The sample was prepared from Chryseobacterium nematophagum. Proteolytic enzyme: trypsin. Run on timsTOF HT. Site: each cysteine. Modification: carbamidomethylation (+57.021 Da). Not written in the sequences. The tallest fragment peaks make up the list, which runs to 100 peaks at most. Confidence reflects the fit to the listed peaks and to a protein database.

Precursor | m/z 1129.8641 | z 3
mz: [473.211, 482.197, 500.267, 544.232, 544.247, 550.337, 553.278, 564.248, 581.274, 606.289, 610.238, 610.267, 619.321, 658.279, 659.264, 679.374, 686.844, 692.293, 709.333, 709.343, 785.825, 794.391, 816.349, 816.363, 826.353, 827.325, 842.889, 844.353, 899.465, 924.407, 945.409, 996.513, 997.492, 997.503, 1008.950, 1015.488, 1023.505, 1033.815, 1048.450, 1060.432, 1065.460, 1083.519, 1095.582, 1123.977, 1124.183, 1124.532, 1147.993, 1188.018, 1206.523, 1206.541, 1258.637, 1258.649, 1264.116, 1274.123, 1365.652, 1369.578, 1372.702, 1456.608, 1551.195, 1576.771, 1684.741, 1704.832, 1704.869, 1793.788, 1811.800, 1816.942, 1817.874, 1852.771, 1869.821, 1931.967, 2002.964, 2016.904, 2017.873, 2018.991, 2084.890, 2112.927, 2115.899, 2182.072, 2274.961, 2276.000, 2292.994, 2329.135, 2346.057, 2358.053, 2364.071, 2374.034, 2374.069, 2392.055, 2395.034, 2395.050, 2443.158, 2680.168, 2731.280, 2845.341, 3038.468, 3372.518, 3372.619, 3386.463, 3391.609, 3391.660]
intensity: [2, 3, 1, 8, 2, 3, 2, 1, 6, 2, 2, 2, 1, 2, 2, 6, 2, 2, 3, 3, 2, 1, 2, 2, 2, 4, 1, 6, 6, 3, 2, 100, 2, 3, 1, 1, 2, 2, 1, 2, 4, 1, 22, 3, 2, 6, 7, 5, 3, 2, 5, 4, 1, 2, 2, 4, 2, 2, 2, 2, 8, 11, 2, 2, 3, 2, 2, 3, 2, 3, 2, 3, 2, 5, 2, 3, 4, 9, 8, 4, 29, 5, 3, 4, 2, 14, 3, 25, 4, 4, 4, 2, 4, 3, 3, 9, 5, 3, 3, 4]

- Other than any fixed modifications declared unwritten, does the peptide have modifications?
  No, there is none to report.

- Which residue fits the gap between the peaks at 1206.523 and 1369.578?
  The spacing of 163.055 matches tyrosine (Y), whose residue mass is 163.063.

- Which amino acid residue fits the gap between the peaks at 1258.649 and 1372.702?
  The spacing comes out at 114.053. That corresponds to asparagine (N), residue mass 114.043.

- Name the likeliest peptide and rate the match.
  ETQNANWTNFYSNIQGFNYVPGYEYVLR, very high

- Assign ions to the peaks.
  [(550.34, "y4"), (679.37, "y5"), (899.47, "y7"), (996.51, "y8"), (1095.58, "y9"), (1258.65, "y10"), (1372.70, "y11"), (686.84, "y11++"), (1576.77, "y13"), (1704.83, "y14"), (1931.97, "y16"), (2018.99, "y17"), (2182.07, "y18"), (2329.14, "y19"), (2443.16, "y20"), (1365.65, "y22++"), (544.23, "b5"), (658.28, "b6"), (844.35, "b7"), (945.41, "b8"), (1206.52, "b10"), (1369.58, "b11"), (1456.61, "b12"), (1811.80, "b15"), (2292.99, "b19"), (2392.06, "b20"), (1264.12, "y21-NH3++"), (826.35, "b7-H2O"), (827.33, "b7-NH3"), (1793.79, "b15-H2O"), (2112.93, "b18-NH3"), (2274.96, "b19-H2O"), (2276.00, "b19-NH3"), (2374.07, "b20-H2O"), (816.36, "a7"), (2364.07, "a20"), (1124.18, "precursor-NH3+++"), (473.21, "internal-ANWT")]